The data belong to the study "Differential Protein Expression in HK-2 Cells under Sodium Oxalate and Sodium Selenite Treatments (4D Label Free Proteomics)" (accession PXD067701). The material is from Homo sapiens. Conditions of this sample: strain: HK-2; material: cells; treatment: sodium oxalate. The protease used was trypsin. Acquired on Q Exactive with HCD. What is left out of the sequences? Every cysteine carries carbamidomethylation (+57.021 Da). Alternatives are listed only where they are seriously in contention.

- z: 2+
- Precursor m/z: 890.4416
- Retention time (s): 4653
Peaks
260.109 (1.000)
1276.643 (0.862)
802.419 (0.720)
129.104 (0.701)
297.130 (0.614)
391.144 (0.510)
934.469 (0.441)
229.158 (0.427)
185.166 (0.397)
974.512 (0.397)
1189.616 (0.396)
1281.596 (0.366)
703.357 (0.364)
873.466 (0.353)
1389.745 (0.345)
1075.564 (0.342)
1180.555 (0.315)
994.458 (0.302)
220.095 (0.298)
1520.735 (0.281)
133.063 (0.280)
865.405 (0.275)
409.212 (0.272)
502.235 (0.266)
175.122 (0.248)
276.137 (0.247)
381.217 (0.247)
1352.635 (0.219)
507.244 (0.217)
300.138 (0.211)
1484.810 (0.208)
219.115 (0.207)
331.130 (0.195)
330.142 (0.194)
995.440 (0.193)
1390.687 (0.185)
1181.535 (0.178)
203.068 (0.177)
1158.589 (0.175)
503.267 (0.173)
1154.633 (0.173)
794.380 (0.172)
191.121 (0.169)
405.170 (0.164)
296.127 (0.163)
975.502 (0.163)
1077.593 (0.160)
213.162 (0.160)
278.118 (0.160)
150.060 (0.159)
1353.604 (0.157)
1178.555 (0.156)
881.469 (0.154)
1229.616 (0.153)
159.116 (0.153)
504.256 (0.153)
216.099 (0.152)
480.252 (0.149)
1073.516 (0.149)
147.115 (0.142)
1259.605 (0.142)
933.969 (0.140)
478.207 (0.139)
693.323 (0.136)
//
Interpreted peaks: 260.109 b2, 1276.643 y12, 802.419 y7, 391.144 b3, 974.512 y9, 1189.616 y11, 703.357 y6, 873.466 y8, 1389.745 y13, 1075.564 y10, 1520.735 y14, 175.122 y1, 503.267 y4, 1259.605 y12-NH3
Rank 1: VCMLSNTTAVAEAWAR
Certainty: confident, 99%
Also possible: none
PTMs: only the fixed ones; Molecular formula: C75H122N22O24S2; Calculated monoisotopic mass: 1778.8444 Da; Precursor mass error: +13.6 ppm; Explained intensity: 35%; Bonds covered: 11 of 15; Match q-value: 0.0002; Specificity: one end was not made by the enzyme